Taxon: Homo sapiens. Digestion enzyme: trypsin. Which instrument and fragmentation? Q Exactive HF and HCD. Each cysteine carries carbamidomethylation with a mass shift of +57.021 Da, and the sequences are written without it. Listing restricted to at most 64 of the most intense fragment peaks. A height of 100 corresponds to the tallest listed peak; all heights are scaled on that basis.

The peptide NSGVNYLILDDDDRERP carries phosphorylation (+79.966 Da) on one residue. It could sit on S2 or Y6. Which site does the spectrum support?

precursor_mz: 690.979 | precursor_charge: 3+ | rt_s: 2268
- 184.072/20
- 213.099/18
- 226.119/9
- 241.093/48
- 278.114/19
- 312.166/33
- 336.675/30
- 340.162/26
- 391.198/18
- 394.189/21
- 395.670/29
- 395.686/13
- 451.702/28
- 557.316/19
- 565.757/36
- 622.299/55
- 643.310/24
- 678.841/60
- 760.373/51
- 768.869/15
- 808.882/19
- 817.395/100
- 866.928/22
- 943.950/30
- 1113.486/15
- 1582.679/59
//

The site is S2, that is, NS[Phospho]GVNYLILDDDDRERP. y12 2+ at 760.373, y13 2+ at 817.395 and y14 2+ at 866.928 will fit S2 but will not fit Y6.

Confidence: 0.99
Annotation: b2-H3PO4 (184.072) | b3-H3PO4 (241.093) | int(NY) (278.114) | y5 2+ (336.675) | b4-H3PO4 (340.162) | int(NYL) (391.198) | y6 2+ (394.189) | y7 2+ (451.702) | y4 (557.316) | y9 2+ (565.757) | y10 2+ (622.299) | y11 2+ (678.841) | y12 2+ (760.373) | y13-NH3 2+ (808.882) | y13 2+ (817.395) | y14 2+ (866.928) | y9-NH3 (1113.486)